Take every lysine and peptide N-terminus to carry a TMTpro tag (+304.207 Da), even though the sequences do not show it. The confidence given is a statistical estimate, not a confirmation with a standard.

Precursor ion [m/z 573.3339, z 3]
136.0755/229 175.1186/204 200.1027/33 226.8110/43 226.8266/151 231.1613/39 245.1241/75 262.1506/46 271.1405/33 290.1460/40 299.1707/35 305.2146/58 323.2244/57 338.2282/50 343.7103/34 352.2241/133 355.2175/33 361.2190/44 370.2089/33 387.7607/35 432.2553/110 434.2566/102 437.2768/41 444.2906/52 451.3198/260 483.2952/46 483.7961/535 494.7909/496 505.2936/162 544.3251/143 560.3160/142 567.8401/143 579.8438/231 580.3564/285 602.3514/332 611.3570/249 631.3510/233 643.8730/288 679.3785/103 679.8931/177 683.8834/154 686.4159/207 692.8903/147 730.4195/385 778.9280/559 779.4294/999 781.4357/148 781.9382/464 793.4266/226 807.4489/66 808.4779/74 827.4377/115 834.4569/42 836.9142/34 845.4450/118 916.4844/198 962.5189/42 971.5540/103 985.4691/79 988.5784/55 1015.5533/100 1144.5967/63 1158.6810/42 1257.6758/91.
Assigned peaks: 175.12 y1, 262.15 y2, 361.22 y3, 432.26 y4, 560.32 y5, 631.35 y6, 730.42 y7, 845.45 y8, 916.48 y9, 1015.55 y10, 1144.60 y11, 1257.68 y12, 231.16 b1^2, 352.22 b3^2, 437.28 b5^2, 988.58 b6, 494.79 b6^2, 544.33 b7^2, 1158.68 b8, 579.84 b8^2, 643.87 b9^2, 245.12 y2-NH3, 827.44 y8-H2O, 686.42 b3-NH3, 343.71 b3-NH3^2, 971.55 b6-NH3, 271.14 int(AQA), 299.17 int(VAQ), 370.21 int(VAQA), 305.21 intact tag
Best candidate: RIEVADVAQAVSR - 0.99
Modified residues: only the fixed ones | Molecular formula: C67[13C]7H129N21[15N]2O23 | Calculated monoisotopic mass: 1716.9807 Da | Cleavages seen: 12 of 12 | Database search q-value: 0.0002 | Organism: Bdellovibrio bacteriovorus | Precursor neutral mass: 1716.980 Da | Residues the ladder does not order: none

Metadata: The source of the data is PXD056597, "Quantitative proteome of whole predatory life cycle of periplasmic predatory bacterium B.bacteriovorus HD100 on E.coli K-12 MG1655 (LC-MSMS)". The sample comes from Bdellovibrio bacteriovorus HD100. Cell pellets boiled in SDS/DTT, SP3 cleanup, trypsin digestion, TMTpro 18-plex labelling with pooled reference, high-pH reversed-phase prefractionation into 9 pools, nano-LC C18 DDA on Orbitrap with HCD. Digestion protease: trypsin. Which instrument? Orbitrap Fusion Lumos.